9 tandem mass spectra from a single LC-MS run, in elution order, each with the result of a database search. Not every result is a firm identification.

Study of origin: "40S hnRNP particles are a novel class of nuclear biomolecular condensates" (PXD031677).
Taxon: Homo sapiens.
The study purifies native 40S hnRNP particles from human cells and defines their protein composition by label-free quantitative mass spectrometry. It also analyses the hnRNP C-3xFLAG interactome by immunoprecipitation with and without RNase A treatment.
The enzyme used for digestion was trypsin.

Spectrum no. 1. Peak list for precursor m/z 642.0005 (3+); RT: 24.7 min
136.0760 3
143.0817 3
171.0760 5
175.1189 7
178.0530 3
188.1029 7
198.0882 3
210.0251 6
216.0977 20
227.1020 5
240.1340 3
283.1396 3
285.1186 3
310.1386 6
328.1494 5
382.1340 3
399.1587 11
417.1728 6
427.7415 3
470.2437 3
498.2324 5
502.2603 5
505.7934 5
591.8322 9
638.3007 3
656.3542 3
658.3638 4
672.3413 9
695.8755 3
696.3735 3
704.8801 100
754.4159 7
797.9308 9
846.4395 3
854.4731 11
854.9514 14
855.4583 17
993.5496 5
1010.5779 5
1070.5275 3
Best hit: NTNSVPETAPAAIPET(+27.99)KR
Match confidence: highly likely
Alternatives: none close
Formula: C81H134N24O30 | Matched intensity: 78% | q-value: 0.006 | Stretches of unproven order: N1-T2, T8-A9, P10-I13, P14-K17
Peak assignments:
136.0760 3 ?
143.0817 3 AA internal
171.0760 5 ?
175.1189 7 y1
178.0530 3 ?
188.1029 7 a2
198.0882 3 b2-H2O
210.0251 6 ?
216.0977 20 b2
227.1020 5 PE internal
240.1340 3 APA internal
283.1396 3 ?
285.1186 3 ?
310.1386 6 ?
328.1494 5 ?
382.1340 3 ?
399.1587 11 b4-H2O
417.1728 6 b4
427.7415 3 ?
470.2437 3 ?
498.2324 5 b5-H2O
502.2603 5 ?
505.7934 5 y9 2+
591.8322 9 y11 2+
638.3007 3 ?
656.3542 3 y12 2+
658.3638 4 y5
672.3413 9 ?
695.8755 3 y13-H2O 2+
696.3735 3 y13-NH3 2+
704.8801 100 y13 2+
754.4159 7 y14 2+
797.9308 9 y15 2+
846.4395 3 y16-NH3 2+
854.4731 11 ?
854.9514 14 y16 2+
855.4583 17 y16 2+ iso1
993.5496 5 y9-NH3
1010.5779 5 y9
1070.5275 3 ?

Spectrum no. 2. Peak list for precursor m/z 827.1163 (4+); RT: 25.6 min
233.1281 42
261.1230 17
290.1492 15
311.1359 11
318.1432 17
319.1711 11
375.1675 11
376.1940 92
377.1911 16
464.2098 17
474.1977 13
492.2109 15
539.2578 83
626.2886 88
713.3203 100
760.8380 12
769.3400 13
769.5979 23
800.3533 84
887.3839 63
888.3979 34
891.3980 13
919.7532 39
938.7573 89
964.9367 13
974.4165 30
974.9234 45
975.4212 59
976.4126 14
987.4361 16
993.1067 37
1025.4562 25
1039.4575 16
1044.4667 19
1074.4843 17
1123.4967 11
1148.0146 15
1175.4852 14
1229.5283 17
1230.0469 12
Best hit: SSGPYGGGGQYFAKPRN(+0.98)QGGYGGSSSSSSYGSGR
Match confidence: about even
Alternatives: SSGPYGGGGQYFAKPRNQ(+0.98)GGYGGSSSSSSYGSGR - less likely; SSGPYGGGGQYFAKPR(+0.98)NQGGYGGSSSSSSYGSGR - less likely
Too few site-determining ions to place the modification firmly.
Peak assignments (top candidate):
233.1281 42 ?
261.1230 17 y5-H2O 2+
290.1492 15 ?
311.1359 11 b4-H2O
318.1432 17 GPY internal
319.1711 11 y3
375.1675 11 GPYG internal
376.1940 92 y4
377.1911 16 ?
464.2098 17 ?
474.1977 13 b5-H2O
492.2109 15 b5
539.2578 83 y5
626.2886 88 y6
713.3203 100 y7
760.8380 12 ?
769.3400 13 ?
769.5979 23 ?
800.3533 84 y8
887.3839 63 y9
888.3979 34 ?
891.3980 13 ?
919.7532 39 y28 3+
938.7573 89 y29 3+
964.9367 13 ?
974.4165 30 y10
974.9234 45 y20 2+
975.4212 59 y20 2+ iso1
976.4126 14 ?
987.4361 16 ?
993.1067 37 y30 3+
1025.4562 25 b32 3+
1039.4575 16 ?
1044.4667 19 b33 3+
1074.4843 17 y22 2+
1123.4967 11 ?
1148.0146 15 y23 2+
1175.4852 14 y13
1229.5283 17 b13
1230.0469 12 ?

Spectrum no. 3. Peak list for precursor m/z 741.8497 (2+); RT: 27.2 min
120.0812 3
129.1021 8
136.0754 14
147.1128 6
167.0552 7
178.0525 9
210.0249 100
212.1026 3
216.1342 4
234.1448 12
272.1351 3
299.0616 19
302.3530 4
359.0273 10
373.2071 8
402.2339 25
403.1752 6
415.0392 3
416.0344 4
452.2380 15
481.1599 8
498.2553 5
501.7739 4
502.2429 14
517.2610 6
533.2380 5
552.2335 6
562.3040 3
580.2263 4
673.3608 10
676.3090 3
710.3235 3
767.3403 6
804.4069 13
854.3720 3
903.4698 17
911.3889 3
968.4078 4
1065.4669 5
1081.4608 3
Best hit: LTDC(+47.98)VVMRDPASK
Match confidence: highly likely
Alternatives: none close
Formula: C59H103N17O23S2 | Matched intensity: 42% | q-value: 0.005 | Stretches of unproven order: L1-C4, P10-A11
Peak assignments:
120.0812 3 ?
129.1021 8 y1-H2O
136.0754 14 ?
147.1128 6 y1
167.0552 7 ?
178.0525 9 ?
210.0249 100 ?
212.1026 3 ?
216.1342 4 y2-H2O
234.1448 12 y2
272.1351 3 ?
299.0616 19 ?
302.3530 4 ?
359.0273 10 ?
373.2071 8 ?
402.2339 25 y4
403.1752 6 MRD internal
415.0392 3 ?
416.0344 4 ?
452.2380 15 y8 2+
481.1599 8 b4
498.2553 5 ?
501.7739 4 y9 2+
502.2429 14 VMRD internal
517.2610 6 y5
533.2380 5 ?
552.2335 6 a5
562.3040 3 ?
580.2263 4 b5
673.3608 10 y6
676.3090 3 y12-H2O 2+
710.3235 3 ?
767.3403 6 ?
804.4069 13 y7
854.3720 3 ?
903.4698 17 y8
911.3889 3 ?
968.4078 4 ?
1065.4669 5 ?
1081.4608 3 b9

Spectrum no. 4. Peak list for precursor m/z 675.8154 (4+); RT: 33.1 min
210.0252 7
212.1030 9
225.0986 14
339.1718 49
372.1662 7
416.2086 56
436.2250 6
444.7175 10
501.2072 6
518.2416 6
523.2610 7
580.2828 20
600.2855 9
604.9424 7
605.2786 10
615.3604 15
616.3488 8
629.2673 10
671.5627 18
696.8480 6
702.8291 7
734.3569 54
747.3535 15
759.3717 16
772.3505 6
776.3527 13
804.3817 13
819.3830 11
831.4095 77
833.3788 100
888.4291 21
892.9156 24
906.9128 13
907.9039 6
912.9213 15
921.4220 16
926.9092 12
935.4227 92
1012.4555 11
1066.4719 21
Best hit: SGR(+28.03)GGNFGFGDSRGGGGNFGPGPGSNFR
Match confidence: less likely
Alternatives: SGRGGNFGFGDSR(+28.03)GGGGNFGPGPGSNFR - less likely
Too few site-determining ions to place the modification firmly.
Peak assignments (top candidate):
210.0252 7 ?
212.1030 9 GPG internal
225.0986 14 ?
339.1718 49 y6 2+
372.1662 7 ?
416.2086 56 y8 2+
436.2250 6 y3
444.7175 10 y9 2+
501.2072 6 ?
518.2416 6 ?
523.2610 7 y4
580.2828 20 y5
600.2855 9 ?
604.9424 7 b19 3+
605.2786 10 b19 3+ iso1
615.3604 15 ?
616.3488 8 ?
629.2673 10 ?
671.5627 18 parent-NH3 4+
696.8480 6 ?
702.8291 7 ?
734.3569 54 y7
747.3535 15 ?
759.3717 16 ?
772.3505 6 y24 3+
776.3527 13 b17 2+
804.3817 13 ?
819.3830 11 ?
831.4095 77 y8
833.3788 100 b18 2+
888.4291 21 y9
892.9156 24 ?
906.9128 13 b19 2+
907.9039 6 ?
912.9213 15 ?
921.4220 16 ?
926.9092 12 b20-NH3 2+
935.4227 92 b20 2+
1012.4555 11 b22 2+
1066.4719 21 ?

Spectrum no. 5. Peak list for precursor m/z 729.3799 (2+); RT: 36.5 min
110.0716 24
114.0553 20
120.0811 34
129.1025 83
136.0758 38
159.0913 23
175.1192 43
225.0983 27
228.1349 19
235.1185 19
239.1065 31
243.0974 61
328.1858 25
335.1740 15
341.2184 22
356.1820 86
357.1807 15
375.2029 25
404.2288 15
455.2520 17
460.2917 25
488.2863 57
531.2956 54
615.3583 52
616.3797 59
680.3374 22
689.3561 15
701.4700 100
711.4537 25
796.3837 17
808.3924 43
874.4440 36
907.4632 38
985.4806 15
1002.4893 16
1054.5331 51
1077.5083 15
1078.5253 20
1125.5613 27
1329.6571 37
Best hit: KGFAFVQYVNER
Match confidence: almost certain
Alternatives: none close
Formula: C68H100N18O18 | Matched intensity: 27% | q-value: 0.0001 | Stretches of unproven order: G2-F3, Y8-E11
Peak assignments:
110.0716 24 ?
114.0553 20 ?
120.0811 34 imm(F)
129.1025 83 ?
136.0758 38 imm(Y)
159.0913 23 ?
175.1192 43 y1
225.0983 27 ?
228.1349 19 ?
235.1185 19 ?
239.1065 31 ?
243.0974 61 ?
328.1858 25 ?
335.1740 15 ?
341.2184 22 ?
356.1820 86 ?
357.1807 15 ?
375.2029 25 FVQ internal
404.2288 15 b4
455.2520 17 ?
460.2917 25 ?
488.2863 57 ?
531.2956 54 ?
615.3583 52 ?
616.3797 59 ?
680.3374 22 y5
689.3561 15 ?
701.4700 100 ?
711.4537 25 ?
796.3837 17 ?
808.3924 43 y6
874.4440 36 ?
907.4632 38 y7
985.4806 15 ?
1002.4893 16 ?
1054.5331 51 y8
1077.5083 15 ?
1078.5253 20 ?
1125.5613 27 y9
1329.6571 37 y11

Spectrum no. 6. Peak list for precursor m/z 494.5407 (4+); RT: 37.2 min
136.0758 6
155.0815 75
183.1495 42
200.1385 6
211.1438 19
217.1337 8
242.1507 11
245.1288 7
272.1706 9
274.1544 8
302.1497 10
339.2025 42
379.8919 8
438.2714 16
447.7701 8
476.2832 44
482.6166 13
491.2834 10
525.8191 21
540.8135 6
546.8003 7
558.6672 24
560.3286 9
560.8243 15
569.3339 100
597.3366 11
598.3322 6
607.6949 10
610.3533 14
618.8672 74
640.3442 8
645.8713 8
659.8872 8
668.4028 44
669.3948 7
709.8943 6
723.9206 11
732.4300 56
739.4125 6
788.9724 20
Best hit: GPFPLQVVSVGGPAR(+28.03)GRPR
Match confidence: about even
Alternatives: GPFPLQVVSVGGPARGR(+28.03)PR - about even
Too few site-determining ions to place the modification firmly.
Peak assignments (top candidate):
136.0758 6 ?
155.0815 75 b2
183.1495 42 PL-CO internal
200.1385 6 ?
211.1438 19 PL internal
217.1337 8 PF-CO internal
242.1507 11 LQ internal
245.1288 7 PF internal
272.1706 9 y2
274.1544 8 a3
302.1497 10 b3
339.2025 42 PLQ internal
379.8919 8 y11 3+
438.2714 16 PLQV internal
447.7701 8 y8 2+
476.2832 44 y9 2+
482.6166 13 ?
491.2834 10 ?
525.8191 21 y10 2+
540.8135 6 ?
546.8003 7 ?
558.6672 24 y16 3+
560.3286 9 y11-H2O 2+
560.8243 15 y11-NH3 2+
569.3339 100 y11 2+
597.3366 11 ?
598.3322 6 ?
607.6949 10 y17 3+
610.3533 14 y12-NH3 2+
618.8672 74 y12 2+
640.3442 8 b6
645.8713 8 ?
659.8872 8 y13-NH3 2+
668.4028 44 y13 2+
669.3948 7 ?
709.8943 6 ?
723.9206 11 y14-NH3 2+
732.4300 56 y14 2+
739.4125 6 b7
788.9724 20 y15 2+

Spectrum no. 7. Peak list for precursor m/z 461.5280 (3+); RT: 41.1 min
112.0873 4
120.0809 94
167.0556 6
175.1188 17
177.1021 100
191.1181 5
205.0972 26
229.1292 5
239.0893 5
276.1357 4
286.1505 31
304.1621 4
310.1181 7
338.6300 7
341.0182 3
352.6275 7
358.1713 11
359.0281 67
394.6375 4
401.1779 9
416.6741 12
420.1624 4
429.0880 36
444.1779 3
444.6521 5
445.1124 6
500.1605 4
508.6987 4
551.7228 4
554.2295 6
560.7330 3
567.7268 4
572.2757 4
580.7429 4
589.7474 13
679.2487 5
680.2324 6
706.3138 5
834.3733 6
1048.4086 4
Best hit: no peptide assigned

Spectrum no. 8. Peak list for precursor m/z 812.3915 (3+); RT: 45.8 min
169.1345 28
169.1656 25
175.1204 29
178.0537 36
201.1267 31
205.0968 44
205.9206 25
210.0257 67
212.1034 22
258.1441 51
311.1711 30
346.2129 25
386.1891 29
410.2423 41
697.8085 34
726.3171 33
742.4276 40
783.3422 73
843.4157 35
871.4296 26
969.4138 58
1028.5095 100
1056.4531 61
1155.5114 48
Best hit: GGPVVC(+57.02)NGQLQGIVSWGYGC(+57.02)AQK
Match confidence: highly likely
Alternatives: none close
Formula: C105H163N31O32S2 | Matched intensity: 45% | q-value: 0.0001 | Stretches of unproven order: G1-P3, C6-I13, Y18-C20, A21-K23
Peak assignments:
169.1345 28 ?
169.1656 25 ?
175.1204 29 ?
178.0537 36 ?
201.1267 31 ?
205.0968 44 ?
205.9206 25 ?
210.0257 67 ?
212.1034 22 b3
258.1441 51 y2-NH3
311.1711 30 b4
346.2129 25 y3
386.1891 29 ?
410.2423 41 b5
697.8085 34 ?
726.3171 33 y6
742.4276 40 ?
783.3422 73 y7
843.4157 35 ?
871.4296 26 ?
969.4138 58 y8
1028.5095 100 ?
1056.4531 61 y9
1155.5114 48 y10

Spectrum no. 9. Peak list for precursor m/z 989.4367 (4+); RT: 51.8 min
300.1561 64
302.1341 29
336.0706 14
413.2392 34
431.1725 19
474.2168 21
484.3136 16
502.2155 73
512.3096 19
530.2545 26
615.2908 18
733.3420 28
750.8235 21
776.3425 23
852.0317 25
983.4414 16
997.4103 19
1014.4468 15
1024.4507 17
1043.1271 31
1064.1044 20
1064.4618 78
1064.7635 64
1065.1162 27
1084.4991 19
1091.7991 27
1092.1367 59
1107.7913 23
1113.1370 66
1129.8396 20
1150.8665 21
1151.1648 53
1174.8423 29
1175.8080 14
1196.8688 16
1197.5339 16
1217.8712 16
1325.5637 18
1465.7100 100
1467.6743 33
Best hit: SDVEAIFSNSSFDLDYDFQRDYYDRM(+15.99)YSYPAR selected as M+3
Match confidence: about even
Alternatives: none close
Peak assignments:
300.1561 64 ?
302.1341 29 b3
336.0706 14 ?
413.2392 34 VEAI internal
431.1725 19 b4
474.2168 21 a5
484.3136 16 ?
502.2155 73 b5
512.3096 19 ?
530.2545 26 y8 2+
615.2908 18 b6
733.3420 28 ?
750.8235 21 y11 2+
776.3425 23 ?
852.0317 25 ?
983.4414 16 ?
997.4103 19 ?
1014.4468 15 ?
1024.4507 17 ?
1043.1271 31 ?
1064.1044 20 y25 3+
1064.4618 78 ?
1064.7635 64 ?
1065.1162 27 ?
1084.4991 19 ?
1091.7991 27 ?
1092.1367 59 ?
1107.7913 23 ?
1113.1370 66 y26 3+
1129.8396 20 ?
1150.8665 21 ?
1151.1648 53 ?
1174.8423 29 ?
1175.8080 14 ?
1196.8688 16 ?
1197.5339 16 ?
1217.8712 16 ?
1325.5637 18 y20-H2O 2+
1465.7100 100 ?
1467.6743 33 ?